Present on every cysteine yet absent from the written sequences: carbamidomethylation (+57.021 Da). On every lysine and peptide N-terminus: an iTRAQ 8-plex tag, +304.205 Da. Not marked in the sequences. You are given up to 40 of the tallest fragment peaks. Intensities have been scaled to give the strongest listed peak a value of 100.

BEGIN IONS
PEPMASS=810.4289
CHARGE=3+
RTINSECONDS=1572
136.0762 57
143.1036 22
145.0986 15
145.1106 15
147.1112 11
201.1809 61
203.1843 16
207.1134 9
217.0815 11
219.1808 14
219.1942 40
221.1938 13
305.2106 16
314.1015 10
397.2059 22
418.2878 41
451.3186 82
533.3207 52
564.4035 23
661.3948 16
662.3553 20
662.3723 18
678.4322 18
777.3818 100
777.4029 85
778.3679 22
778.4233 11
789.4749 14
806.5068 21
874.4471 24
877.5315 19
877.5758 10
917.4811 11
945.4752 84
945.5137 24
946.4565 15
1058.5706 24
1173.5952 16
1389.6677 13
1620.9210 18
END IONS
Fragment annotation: y(1)+ = 451.32, y(2)+ = 564.40, y(3)+ = 678.43, y(4)+ = 806.51, y(5)+ = 877.53, y(11)++ = 778.42, b(2)+ = 533.32, b(3)+ = 662.37, b(4)+ = 777.40, b(5)+ = 874.45, b(6)+ = 945.48, b(7)+ = 1058.57, b(8)+ = 1173.60, b(10)+ = 1389.67, y(4)-NH3+ = 789.47, int. SE = 217.08, int. DPAL = 397.21, immonium Y = 136.08, cleaved tag = 305.21
Peptide matches:
* LDEDPALDSEYAQNLK, 99%
PTMs: only the fixed ones; Molecular formula: C92[13C]14H169N25[15N]2O37; Calculated monoisotopic mass: 2428.2583 Da; Mass error: +2.7 ppm; Share of listed intensity explained: 55%; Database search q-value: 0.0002; Organism: Arachis hypogaea

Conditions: Organism of origin: Arachis hypogaea. Recorded for this sample: run type: fraction series; material: shell; extract: high-pH reversed-phase peptide fraction; itraq channels: mixed treatment conditions. The peptides result from digestion with trypsin. The mass spectrometer used for acquisition was TripleTOF 5600.